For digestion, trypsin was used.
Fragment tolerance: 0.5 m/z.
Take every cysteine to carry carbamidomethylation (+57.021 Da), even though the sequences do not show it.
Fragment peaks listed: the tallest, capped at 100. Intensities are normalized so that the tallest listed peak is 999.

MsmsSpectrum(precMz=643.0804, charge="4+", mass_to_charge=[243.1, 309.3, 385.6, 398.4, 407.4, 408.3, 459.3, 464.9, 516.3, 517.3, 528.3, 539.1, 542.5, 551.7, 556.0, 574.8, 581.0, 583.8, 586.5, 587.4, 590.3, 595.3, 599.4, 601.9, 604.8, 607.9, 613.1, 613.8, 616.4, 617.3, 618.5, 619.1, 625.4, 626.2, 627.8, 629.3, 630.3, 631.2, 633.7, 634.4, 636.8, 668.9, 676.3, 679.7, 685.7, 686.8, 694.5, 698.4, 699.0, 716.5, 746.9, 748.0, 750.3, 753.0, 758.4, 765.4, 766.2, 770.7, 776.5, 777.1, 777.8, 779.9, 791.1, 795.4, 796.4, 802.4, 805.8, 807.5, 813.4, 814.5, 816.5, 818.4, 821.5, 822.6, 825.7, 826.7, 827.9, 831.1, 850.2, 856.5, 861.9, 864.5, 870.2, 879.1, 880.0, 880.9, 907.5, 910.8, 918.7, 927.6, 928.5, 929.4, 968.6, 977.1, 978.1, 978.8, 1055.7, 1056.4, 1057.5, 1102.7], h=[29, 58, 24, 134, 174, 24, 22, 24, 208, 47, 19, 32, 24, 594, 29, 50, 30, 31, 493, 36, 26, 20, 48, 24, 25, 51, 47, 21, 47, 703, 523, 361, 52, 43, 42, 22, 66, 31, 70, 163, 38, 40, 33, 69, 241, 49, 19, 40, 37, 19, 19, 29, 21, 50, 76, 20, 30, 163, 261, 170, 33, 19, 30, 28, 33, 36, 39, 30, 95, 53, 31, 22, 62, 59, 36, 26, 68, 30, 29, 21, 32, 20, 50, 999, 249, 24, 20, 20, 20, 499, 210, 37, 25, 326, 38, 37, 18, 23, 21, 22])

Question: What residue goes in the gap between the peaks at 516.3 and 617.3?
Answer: The residue mass of threonine (T) is 101.0, which matches the gap of 101.0.

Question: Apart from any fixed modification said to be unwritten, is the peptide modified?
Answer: The answer is no.

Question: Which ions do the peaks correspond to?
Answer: 459.3 is y4+; 516.3 is y5+ +G; 617.3 is y6+ +T; 813.4 is y8+ +PV; 407.4 is y8++; 634.4 is y17+++; 776.5 is y21+++; 243.1 is b2+ +NQ; 879.1 is b15++; 586.5 is b15+++; 927.6 is b16++ +P; 977.1 is b17++ +V; 685.7 is b18+++ +T; 517.3 is y5+ iso1; 814.5 is y8+ iso1

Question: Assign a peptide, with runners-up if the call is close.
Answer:
1. NQAQNIILHEHEDVDPVTGLAQK (99%)

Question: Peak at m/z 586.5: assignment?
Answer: The ion b15+++ gives the peak at m/z 586.5; it corresponds to the first 15 residues (NQAQNIILHEHEDVD), charge 3+.

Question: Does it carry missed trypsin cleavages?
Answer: No missed sites.